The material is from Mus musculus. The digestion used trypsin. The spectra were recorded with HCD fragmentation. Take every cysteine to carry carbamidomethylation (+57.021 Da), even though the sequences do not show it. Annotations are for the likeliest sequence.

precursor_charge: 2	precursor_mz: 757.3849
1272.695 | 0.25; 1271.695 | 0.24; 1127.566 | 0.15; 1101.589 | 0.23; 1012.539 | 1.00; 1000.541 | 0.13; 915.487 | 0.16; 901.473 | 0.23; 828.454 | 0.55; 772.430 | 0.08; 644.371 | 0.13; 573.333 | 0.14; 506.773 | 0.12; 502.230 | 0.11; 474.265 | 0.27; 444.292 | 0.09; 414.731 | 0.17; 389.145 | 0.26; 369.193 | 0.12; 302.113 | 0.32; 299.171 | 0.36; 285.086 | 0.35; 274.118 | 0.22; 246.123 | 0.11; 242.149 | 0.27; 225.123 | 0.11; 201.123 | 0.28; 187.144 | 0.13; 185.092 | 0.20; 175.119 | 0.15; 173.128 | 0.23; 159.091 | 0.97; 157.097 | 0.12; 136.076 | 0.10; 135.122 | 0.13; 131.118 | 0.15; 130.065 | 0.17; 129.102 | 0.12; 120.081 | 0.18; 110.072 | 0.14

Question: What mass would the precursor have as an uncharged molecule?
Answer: The value is 1512.755 Da, the product of (m/z − 1.00728) and 2.

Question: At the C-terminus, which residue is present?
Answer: Residue: lysine (K).

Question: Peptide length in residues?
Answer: It has 14 residues.

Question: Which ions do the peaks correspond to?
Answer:
135.122,y1-H2O
136.076,imm Y
157.097,internal PS-CO
159.091,imm W
173.128,a2
185.092,internal PS
201.123,b2
246.123,internal SW-CO
274.118,internal SW
299.171,y2-NH3
302.113,internal WD
369.193,b3-H2O
389.145,internal SWD
414.731,y8^2
474.265,y4
502.230,b4
506.773,y10^2
573.333,y5
644.371,y6
828.454,y8
915.487,y9
1012.539,y10
1127.566,y11

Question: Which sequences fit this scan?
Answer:
1. LSWDPSPSAVTGYK[Label:13C(6)] (secure, 99%)

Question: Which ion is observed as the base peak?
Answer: m/z: 1012.539 | Ion: y10 | Description: the last 10 residues (PSPSAVTGYK), charge 1+

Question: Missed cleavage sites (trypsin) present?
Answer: None present.